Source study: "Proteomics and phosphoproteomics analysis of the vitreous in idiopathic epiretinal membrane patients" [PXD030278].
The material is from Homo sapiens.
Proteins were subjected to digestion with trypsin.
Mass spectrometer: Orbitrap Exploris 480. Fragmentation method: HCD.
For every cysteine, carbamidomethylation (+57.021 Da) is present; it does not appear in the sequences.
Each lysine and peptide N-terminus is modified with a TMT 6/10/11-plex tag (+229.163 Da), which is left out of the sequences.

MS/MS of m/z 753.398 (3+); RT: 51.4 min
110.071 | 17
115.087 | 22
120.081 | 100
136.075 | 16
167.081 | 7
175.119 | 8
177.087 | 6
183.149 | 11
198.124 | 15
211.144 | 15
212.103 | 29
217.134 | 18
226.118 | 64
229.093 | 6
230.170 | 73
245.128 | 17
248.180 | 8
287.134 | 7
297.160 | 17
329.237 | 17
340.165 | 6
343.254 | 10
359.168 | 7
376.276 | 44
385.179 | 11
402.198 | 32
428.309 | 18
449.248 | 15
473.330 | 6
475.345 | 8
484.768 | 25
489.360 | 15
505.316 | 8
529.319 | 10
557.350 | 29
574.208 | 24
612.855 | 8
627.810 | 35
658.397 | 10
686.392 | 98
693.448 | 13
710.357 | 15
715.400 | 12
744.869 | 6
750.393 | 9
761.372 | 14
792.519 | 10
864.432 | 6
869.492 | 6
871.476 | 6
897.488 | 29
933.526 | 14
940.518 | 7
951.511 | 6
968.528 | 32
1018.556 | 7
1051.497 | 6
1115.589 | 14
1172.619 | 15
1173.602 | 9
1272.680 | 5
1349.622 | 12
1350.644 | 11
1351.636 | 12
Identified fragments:
177.09  y2
402.20  y4
329.24  b1
428.31  b2
557.35  b3
686.39  b4
897.49  b6
968.53  b7
1115.59  b8
1172.62  b9
287.13  y3-H2O
951.51  b7-NH3
658.40  a4
869.49  a6
359.17  internal NPF
120.08  imm F
230.17  tag ion
Peptide call: VVEEPNAFGVNNPFLPQAS [90%]
Mods: only the fixed ones
Molecular formula: C100[13C]4H157N24[15N]O31
Calculated mass: 2257.1582 Da
Share of listed intensity explained: 43%
Bonds covered: 10 of 18
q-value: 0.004
Protein: N-acetylglucosamine-1-phosphotransferase subunit gamma (GNPTG, Q9UJJ9)
Position in protein: 29-47
Precursor neutral mass: 2257.172 Da
Specificity: one end was not made by the enzyme
Stretches of unproven order: P5-N6, V10-L15, P16-Q17, A18-S19